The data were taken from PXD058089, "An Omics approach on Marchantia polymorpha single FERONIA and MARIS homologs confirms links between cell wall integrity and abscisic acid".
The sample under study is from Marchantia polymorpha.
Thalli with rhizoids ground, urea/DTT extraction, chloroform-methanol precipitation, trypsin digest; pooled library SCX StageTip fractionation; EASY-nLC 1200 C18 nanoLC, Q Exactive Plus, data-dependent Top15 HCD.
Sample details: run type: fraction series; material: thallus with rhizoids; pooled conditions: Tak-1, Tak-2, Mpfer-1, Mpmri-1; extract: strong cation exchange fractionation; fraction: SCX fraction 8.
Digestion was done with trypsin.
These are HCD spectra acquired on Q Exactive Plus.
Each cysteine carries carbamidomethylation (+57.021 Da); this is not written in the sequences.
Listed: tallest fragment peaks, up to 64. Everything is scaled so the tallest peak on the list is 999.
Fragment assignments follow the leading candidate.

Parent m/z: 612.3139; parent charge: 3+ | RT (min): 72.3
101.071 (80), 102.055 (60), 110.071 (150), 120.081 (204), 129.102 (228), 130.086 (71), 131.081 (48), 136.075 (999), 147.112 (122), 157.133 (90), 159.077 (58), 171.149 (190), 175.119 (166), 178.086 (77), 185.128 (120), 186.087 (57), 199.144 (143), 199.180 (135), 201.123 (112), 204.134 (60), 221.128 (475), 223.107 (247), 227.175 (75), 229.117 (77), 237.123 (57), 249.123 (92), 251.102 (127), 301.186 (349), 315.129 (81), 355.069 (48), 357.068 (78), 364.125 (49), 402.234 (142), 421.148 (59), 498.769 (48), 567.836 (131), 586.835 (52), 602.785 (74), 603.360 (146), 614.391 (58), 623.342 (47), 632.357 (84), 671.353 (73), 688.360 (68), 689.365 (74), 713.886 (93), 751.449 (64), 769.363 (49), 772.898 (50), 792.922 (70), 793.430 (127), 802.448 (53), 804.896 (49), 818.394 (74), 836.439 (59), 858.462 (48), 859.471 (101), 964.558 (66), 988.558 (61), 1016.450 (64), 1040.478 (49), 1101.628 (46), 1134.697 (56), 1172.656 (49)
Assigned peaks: y1 147.112, y2 204.134, y3 301.186, y4 402.234, y6 614.391, y7 751.449, y9 964.558, y11++ 567.836, y12++ 632.357, y13++ 713.886, y15++ 792.922, y16++ 836.439, b2 251.102, y1-H2O 129.102, y1-NH3 130.086, y12-H2O++ 623.342, a2 223.107, GT-CO internal 131.081, GT internal 159.077, VT internal 201.123, imm E 102.055, imm H 110.071, imm Y 136.075, y15++ M+1 793.430
Best candidate: YSGTYEGLNVHIVTPGK
Probability: 99%
PTMs: none; Formula: C83H127N21O26; Monoisotopic mass: 1833.9261 Da; Precursor error: -3.4 ppm; Share of listed intensity explained: 50%; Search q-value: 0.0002; Protein match: Nucleoside phosphorylase domain-containing protein (AXG93_3256s1470, A0A176VJ50); Position in protein: 55-71; Organism: Marchantia polymorpha